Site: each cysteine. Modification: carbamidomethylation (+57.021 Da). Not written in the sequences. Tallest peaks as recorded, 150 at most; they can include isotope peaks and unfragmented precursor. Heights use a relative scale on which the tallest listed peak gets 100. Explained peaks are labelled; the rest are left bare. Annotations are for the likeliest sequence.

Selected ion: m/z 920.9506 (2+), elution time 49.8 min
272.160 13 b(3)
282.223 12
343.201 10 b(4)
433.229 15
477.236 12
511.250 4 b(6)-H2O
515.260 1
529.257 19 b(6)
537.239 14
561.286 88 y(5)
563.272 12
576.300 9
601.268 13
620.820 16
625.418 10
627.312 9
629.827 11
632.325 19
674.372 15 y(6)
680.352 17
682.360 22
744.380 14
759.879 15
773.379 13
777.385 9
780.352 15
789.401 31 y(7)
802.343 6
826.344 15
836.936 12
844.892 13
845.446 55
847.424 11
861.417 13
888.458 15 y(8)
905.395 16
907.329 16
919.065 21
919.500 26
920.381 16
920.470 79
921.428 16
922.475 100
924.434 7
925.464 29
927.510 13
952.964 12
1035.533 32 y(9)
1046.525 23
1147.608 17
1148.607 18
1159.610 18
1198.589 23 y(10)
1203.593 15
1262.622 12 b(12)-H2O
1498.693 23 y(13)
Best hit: GITAGENYFVDLPETSK (confidence 99%)
Elemental formula: C82H125N19O29
Calculated monoisotopic mass: 1839.8891 Da
Precursor error: -1.3 ppm
Precursor neutral mass: 1839.887 Da

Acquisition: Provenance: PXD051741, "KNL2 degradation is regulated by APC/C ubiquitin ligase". The biological material was derived from Arabidopsis thaliana. Experimental condition: extract: IgG bead affinity purification, in-gel tryptic digest. Enzymatic digestion was performed using trypsin. The instrument used was maXis.